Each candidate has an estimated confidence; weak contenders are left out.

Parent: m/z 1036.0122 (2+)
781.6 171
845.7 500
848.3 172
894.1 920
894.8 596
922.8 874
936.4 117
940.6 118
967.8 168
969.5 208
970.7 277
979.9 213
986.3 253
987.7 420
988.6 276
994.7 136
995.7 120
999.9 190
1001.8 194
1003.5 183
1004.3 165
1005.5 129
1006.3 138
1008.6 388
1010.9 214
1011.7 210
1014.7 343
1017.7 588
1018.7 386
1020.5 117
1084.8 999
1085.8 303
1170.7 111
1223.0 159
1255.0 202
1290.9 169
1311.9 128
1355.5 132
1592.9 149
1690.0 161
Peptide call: INGPPPPSGGLPGTENADQPR
Estimated probability: 0.90
Modifications: none | Elemental formula: C88H139N27O31 | Backbone bonds with an ion: 7 of 20 | Protein match: Oxygen-evolving enhancer protein 3 (SELMODRAFT_106248, D8S1M9) | Protein's organism: Selaginella moellendorffii | Observed mass: 2070.010 Da | Residues the ladder does not order: P6-S8, G9-L11, P12-R21
Annotation: y_17 2+ at 845.7, y_18 2+ at 894.1, y_19 2+ at 922.8, y_20 2+ at 979.9, y_9 or b_11 at 987.7, y_10 at 1084.8, y_10 isotope at 1085.8, y_13 at 1311.9, y_16 at 1592.9, y_17 at 1690.0

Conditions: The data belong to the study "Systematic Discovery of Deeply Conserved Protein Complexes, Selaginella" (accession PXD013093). Biological source: Selaginella moellendorffii. Recorded for this sample: run type: fraction series; material: green tissue; extract: native protein extract, size exclusion chromatography; fraction: SEC fraction 03. The proteins had been digested by trypsin. Tandem mass spectra were obtained on Orbitrap Fusion Lumos. Fragment m/z values are accurate only to about 0.5.